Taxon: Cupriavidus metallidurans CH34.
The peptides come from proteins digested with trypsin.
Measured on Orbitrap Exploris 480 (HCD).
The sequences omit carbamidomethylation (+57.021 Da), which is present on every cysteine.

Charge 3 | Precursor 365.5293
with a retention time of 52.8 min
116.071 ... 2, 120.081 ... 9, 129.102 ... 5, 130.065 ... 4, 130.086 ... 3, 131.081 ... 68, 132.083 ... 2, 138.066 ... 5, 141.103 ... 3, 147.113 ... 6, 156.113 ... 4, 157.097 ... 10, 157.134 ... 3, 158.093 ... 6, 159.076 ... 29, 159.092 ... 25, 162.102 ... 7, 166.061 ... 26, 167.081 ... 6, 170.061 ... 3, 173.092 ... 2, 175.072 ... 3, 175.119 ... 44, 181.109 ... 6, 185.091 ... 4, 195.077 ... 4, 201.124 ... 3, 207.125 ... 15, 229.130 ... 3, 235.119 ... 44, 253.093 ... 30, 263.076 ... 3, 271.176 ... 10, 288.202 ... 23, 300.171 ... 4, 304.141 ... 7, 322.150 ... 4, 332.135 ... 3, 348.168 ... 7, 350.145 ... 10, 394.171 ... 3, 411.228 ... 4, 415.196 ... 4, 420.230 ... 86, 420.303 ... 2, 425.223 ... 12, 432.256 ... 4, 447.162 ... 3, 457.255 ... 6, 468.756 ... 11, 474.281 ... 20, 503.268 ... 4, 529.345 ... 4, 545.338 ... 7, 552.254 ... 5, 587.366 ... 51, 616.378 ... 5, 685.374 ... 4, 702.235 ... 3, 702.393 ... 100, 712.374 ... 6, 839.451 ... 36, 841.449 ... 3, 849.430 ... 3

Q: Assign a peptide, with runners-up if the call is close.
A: {"ASPHDLWLR": "very strong"}

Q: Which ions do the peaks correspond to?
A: 131.081: a2; 132.083: a2 isotope; 157.097: internal SP-CO; 158.093: y1-NH3; 159.076: b2; 159.092: W immonium; 167.081: internal SP-H2O; 175.119: y1; 185.091: internal SP; 207.125: internal PH-CO; 229.130: y3-NH3++; 235.119: internal PH; 253.093: internal HD; 271.176: y2-NH3; 288.202: y2; 300.171: internal LW; 304.141: internal SPH-H2O; 322.150: internal SPH; 350.145: internal PHD; 411.228: y6-H2O++; 415.196: internal DLW; 420.230: y6++; 457.255: y3-NH3; 468.756: y7++; 474.281: y3; 503.268: y8-H2O++; 552.254: internal HDLW; 587.366: y4; 702.393: y5; 839.451: y6

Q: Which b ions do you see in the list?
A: b2.